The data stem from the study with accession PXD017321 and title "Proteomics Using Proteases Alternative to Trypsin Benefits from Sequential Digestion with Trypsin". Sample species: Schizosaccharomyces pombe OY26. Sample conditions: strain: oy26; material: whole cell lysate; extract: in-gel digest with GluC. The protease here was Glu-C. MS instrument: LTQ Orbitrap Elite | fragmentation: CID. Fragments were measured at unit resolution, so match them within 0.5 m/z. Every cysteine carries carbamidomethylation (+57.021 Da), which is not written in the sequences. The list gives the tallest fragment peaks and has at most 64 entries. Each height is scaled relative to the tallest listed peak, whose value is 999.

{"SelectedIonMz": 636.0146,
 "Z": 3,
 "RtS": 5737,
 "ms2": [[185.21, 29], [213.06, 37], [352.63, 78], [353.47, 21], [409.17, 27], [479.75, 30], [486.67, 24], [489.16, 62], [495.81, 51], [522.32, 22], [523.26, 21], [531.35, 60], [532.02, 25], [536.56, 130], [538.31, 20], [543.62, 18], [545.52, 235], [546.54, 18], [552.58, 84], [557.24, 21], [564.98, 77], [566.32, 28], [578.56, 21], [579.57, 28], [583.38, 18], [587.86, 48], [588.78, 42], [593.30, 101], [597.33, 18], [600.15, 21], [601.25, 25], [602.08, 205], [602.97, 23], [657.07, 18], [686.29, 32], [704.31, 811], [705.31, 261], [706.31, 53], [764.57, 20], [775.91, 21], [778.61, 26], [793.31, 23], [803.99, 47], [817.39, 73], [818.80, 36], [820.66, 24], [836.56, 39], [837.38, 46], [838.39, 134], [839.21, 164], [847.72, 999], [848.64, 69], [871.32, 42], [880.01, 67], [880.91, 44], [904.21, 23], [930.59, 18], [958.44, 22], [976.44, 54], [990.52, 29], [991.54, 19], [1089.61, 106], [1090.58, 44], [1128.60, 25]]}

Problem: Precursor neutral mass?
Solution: By the relation M = (m/z − 1.00728) × 3, M is 1905.022 Da.

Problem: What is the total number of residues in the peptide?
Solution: Residue count: 17.

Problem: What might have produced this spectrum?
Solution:
1. VISIDHLPTLLPRESSE (confidence 99%)

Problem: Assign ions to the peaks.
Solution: [(185.21, "a2+"), (213.06, "b2+"), (536.56, "y14+++ or b10-H2O++"), (545.52, "b10++"), (564.98, "y10++"), (593.30, "b11-H2O++ or b11-NH3++"), (602.08, "b11++"), (686.29, "y6-H2O+"), (704.31, "y6+"), (705.31, "y6+ iso1"), (778.61, "b7+"), (803.99, "y14++"), (817.39, "y7+"), (836.56, "b15++"), (838.39, "y15-H2O++"), (847.72, "y15++"), (880.01, "b16++"), (904.21, "y16++"), (930.59, "y8+"), (976.44, "b9+"), (1089.61, "b10+"), (1090.58, "b10+ iso1"), (1128.60, "y10+")]